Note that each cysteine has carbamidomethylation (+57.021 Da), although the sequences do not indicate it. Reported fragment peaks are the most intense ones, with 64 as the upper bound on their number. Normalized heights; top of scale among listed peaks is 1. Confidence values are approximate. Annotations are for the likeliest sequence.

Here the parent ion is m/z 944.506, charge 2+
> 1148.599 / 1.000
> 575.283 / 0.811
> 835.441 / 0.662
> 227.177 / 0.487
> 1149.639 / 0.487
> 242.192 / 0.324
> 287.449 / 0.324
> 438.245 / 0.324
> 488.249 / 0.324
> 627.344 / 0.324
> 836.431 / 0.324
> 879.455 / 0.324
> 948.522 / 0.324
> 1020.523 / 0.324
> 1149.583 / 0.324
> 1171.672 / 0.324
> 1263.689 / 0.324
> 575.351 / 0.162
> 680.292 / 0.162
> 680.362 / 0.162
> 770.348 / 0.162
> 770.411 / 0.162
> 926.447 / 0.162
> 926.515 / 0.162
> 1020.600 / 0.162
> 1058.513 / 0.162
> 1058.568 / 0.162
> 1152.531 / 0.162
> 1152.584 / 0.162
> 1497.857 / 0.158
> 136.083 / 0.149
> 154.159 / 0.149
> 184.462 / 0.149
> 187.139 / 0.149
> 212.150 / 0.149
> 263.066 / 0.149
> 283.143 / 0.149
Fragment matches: 488.25 y4, 575.28 y5 +S, 835.44 y7 +FL, 948.52 y8 +L, 1148.60 y10 +EA, 227.18 b2 +IL, 627.34 b6, 879.46 y16-17^2+
Assignment: ILGVDELEALFLSESPR
Conf.: strong
Formula: C85H138N20O28 | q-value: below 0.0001 | Precursor neutral mass: 1886.997 Da | Order not fixed by the main ion series: G3-E6, E8-A9, F11-L12, E14-R17

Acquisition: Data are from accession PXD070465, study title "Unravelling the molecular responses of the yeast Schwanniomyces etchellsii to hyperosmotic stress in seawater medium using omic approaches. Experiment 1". Sample conditions: organism: Schwanniomyces etchellsii; strain: CECT 11406; material: yeast cells. The digesting enzyme was trypsin. Run on TripleTOF 6600+.